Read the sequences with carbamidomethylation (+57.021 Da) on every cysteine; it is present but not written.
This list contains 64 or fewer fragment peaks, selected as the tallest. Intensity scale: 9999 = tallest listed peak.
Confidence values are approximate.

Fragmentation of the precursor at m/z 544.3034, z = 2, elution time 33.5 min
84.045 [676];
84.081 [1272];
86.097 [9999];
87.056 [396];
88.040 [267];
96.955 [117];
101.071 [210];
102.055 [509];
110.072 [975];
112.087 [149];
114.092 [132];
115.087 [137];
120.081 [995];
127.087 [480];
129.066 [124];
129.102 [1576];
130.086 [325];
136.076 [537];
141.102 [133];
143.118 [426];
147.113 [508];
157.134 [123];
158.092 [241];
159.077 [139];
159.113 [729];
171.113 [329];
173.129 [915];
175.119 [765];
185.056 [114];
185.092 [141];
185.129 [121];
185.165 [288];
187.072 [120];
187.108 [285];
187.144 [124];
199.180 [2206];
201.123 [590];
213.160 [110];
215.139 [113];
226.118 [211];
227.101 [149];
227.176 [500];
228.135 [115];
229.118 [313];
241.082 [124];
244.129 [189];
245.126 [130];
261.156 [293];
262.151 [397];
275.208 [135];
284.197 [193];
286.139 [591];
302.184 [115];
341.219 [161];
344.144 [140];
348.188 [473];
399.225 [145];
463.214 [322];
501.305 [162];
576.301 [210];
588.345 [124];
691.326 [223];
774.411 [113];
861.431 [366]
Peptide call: IIGIDIDSNK
How sure: 0.99
Chemical formula: C47H82N12O17; Theoretical neutral mass: 1086.5921 Da; Precursor mass error: +0.1 ppm; Explained intensity: 66%; Bond coverage: 8 of 9; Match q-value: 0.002; Order taken from the database: none
Interpreted peaks: {"84.081": "immonium K-17", "86.097": "immonium L/I", "87.056": "immonium N", "88.040": "immonium D", "129.102": "y(1)-18", "130.086": "y(1)-17", "143.118": "int. IG-28", "147.113": "y(1)", "171.113": "int. IG", "199.180": "a(2)", "201.123": "int. ID-28", "227.176": "b(2)", "229.118": "int. ID", "244.129": "y(2)-17", "261.156": "y(2)", "284.197": "b(3)", "286.139": "int. GID", "344.144": "int. DID", "348.188": "y(3)", "399.225": "int. IGID", "463.214": "y(4)", "576.301": "y(5)", "691.326": "y(6)", "861.431": "y(8)"}

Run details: Peptides were produced with trypsin as the protease. Spectra were acquired by HCD fragmentation.